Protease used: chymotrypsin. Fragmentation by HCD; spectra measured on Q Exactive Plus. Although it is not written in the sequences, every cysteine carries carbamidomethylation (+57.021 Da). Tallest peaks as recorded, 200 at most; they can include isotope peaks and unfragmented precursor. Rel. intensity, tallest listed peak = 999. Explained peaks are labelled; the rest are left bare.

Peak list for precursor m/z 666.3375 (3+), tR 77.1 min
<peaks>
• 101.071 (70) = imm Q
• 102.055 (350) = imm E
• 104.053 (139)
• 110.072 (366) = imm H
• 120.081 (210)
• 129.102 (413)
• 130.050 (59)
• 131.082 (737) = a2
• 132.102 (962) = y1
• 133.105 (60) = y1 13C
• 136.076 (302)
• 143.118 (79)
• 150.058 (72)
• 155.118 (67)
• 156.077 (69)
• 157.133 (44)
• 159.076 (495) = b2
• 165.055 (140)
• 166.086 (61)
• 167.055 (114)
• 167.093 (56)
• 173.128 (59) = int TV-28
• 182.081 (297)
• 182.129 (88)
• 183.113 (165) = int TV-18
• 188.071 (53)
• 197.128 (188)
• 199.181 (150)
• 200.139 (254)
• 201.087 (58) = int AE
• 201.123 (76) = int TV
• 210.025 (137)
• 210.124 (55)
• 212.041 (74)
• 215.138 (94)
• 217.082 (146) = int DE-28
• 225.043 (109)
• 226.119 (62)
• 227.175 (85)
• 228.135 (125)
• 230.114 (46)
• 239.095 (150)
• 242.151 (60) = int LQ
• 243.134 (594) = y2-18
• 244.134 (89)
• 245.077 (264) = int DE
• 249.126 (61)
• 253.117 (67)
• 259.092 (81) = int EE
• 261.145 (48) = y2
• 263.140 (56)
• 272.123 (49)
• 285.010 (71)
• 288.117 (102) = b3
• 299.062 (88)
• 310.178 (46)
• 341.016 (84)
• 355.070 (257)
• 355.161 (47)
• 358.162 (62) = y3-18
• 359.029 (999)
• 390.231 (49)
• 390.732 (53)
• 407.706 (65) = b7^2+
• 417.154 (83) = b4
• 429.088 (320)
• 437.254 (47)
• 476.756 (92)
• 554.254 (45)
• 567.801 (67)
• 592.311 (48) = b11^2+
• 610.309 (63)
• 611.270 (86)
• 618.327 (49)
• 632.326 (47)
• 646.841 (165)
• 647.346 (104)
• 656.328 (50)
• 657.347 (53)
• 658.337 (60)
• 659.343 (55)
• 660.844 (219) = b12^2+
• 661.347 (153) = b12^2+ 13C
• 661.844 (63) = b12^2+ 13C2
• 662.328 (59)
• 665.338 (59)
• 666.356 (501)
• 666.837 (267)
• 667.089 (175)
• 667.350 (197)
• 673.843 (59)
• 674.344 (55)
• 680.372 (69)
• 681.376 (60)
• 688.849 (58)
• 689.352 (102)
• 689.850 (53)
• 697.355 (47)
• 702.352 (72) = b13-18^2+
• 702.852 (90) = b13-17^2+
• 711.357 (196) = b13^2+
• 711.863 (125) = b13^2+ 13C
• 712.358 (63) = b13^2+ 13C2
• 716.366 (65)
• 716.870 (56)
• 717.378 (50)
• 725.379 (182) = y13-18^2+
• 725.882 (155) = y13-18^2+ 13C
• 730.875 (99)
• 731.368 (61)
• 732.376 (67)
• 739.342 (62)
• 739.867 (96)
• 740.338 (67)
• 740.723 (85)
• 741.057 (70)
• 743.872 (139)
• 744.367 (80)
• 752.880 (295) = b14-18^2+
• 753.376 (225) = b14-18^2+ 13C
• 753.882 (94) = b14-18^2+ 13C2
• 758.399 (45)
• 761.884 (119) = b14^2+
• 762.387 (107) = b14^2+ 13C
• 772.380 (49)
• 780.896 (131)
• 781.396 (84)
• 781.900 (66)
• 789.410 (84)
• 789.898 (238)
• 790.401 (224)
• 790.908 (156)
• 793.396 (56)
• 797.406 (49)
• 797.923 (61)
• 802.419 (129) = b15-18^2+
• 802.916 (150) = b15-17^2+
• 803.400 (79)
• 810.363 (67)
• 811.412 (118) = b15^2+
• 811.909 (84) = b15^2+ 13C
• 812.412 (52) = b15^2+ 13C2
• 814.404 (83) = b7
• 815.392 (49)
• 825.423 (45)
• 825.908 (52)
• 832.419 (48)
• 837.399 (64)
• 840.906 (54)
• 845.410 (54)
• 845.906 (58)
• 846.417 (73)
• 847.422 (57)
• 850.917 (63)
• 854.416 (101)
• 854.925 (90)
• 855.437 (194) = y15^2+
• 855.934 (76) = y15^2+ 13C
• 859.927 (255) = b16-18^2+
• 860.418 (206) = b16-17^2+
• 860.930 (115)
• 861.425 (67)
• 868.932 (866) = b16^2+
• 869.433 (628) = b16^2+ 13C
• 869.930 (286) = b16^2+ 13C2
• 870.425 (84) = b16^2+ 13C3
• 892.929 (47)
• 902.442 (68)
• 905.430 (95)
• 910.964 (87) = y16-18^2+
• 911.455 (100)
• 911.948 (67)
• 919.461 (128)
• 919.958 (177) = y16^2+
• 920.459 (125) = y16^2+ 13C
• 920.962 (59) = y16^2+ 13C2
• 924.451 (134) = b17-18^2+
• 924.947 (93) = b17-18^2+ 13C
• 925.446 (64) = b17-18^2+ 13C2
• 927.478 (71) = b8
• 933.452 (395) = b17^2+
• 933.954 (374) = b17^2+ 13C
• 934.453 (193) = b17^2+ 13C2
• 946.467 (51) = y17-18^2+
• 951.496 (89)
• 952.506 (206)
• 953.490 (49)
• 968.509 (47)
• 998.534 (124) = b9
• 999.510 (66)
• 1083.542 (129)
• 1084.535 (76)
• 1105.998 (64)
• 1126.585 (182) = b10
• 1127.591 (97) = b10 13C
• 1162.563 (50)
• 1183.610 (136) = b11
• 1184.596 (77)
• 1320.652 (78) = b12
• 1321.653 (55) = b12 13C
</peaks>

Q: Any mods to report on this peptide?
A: No modification to report.

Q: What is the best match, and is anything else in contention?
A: SAEELQRLAQGHTTVDEL, probability 99%

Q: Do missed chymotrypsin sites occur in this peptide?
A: The chain stayed uncut after L5 and L8, which makes 2.